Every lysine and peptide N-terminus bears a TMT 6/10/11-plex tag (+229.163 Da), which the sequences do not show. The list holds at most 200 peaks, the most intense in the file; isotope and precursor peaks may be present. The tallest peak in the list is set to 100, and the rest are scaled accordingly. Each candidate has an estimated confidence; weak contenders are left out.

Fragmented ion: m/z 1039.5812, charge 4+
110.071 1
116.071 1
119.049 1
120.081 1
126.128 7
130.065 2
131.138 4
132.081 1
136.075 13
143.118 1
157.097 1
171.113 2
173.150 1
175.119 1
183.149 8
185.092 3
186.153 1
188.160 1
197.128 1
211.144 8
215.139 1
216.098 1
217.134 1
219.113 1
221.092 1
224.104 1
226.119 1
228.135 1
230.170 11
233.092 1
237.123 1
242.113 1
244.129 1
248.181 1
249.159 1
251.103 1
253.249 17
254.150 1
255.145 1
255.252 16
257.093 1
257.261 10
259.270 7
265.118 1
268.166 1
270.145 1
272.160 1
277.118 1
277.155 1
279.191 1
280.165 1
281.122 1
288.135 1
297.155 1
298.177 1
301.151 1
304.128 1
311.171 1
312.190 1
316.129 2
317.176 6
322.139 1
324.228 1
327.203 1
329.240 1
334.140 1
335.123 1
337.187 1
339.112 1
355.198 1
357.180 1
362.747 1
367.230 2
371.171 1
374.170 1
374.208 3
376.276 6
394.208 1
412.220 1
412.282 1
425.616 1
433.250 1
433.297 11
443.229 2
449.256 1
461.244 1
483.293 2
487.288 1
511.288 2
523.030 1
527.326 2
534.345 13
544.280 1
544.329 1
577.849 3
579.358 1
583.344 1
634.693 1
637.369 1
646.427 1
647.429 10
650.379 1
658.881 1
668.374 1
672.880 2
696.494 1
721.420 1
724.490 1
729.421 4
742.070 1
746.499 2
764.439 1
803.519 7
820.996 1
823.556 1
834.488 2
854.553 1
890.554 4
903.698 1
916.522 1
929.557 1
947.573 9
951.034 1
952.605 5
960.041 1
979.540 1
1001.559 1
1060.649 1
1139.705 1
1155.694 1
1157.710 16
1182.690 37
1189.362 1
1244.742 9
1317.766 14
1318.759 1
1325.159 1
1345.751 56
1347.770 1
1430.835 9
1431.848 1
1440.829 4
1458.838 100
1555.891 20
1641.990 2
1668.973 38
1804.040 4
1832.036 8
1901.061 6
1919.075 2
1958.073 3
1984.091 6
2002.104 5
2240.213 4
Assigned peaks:
- 376.28: y1 +K
- 433.30: y2 +G
- 534.35: y3 +T
- 647.43: y4 +L
- 746.50: y5 +V
- 803.52: y6 +G
- 890.55: y7 +S
- 947.57: y8 +G
- 1060.65: y9 +L
- 1157.71: y10 +P
- 579.36: y10(2+)
- 1244.74: y11 +S
- 367.23: b1 +H
- 724.49: b2 +K
- 362.75: b2(2+)
- 823.56: b3 +V
- 412.28: b3(2+)
- 952.61: b4 +E
- 527.33: b5(2+) +T
- 1182.69: b6 +E
- 1345.75: b7 +Y
- 449.26: b7(3+)
- 1458.84: b8 +L
- 1555.89: b9 +P
- 1668.97: b10 +L
- 1832.04: b11 +Y
- 916.52: b11(2+)
- 1919.08: b12 +S
- 960.04: b12(2+)
- 2240.21: b15 +TYG
- 929.56: y8-H2O
- 1139.71: y10-H2O
- 1440.83: b8-H2O
- 1901.06: b12-H2O
- 951.03: b12-H2O(2+)
- 2002.10: b13-H2O
- 1001.56: b13-H2O(2+)
- 696.49: a2
- 1317.77: a7
- 1430.84: a8
- 1804.04: a11
- 143.12: internal GL-CO
- 157.10: internal GV
- 171.11: internal GL
- 183.15: internal LP-CO
- 185.09: internal SP
- 197.13: internal LT-H2O
- 211.14: internal LP
- 215.14: internal LT
- 221.09: internal YG
- 226.12: internal SGV-H2O
- 228.14: internal GLG
- 233.09: internal YS-H2O
- 237.12: internal TY-CO
- 244.13: internal SGV
- 249.16: internal YL-CO
- 251.10: internal YS
- 254.15: internal GLT-H2O
- 265.12: internal TY
- 268.17: internal PLG
- 272.16: internal GLT
- 277.16: internal YL
- 280.17: internal SPL-H2O
- 288.14: internal TW
- 298.18: internal SPL
- 301.15: internal GSGV
- 304.13: internal TYG-H2O
- 322.14: internal TYG
- 324.23: internal LPL
- 355.20: internal SPLG
- 371.17: internal WSP
- 374.21: internal YLP
- 412.22: internal PLGSG
- 487.29: internal YLPL
- 511.29: internal PLGSGV
- 110.07: imm. H
- 136.08: imm. Y
- 230.17: intact tag
- 126.13: tag reporter
- 131.14: tag reporter
- 1318.76: a7 iso1
- 1431.85: a8 iso1
Proposed sequence: HKVETEYLPLYSTYGLGLTTWSPLGSGVLTGK
Assignment confidence: 99%
Modified residues: only the fixed ones; Molecular formula: C185[13C]12H307N40[15N]3O54; Monoisotopic mass: 4154.2912 Da; Mass error: +1.1 ppm; Matched intensity: 80%; Protein: Probable voltage-gated potassium channel subunit beta (KIW84_061311, A0A9D4W4P0); Location: 187-218; Species: Pisum sativum; Observed mass: 4154.296 Da

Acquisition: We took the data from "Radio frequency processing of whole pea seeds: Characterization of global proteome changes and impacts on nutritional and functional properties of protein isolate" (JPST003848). The material is from Lathyrus oleraceus subsp. oleraceus. Digestion: trypsin. The instrument used was Q Exactive.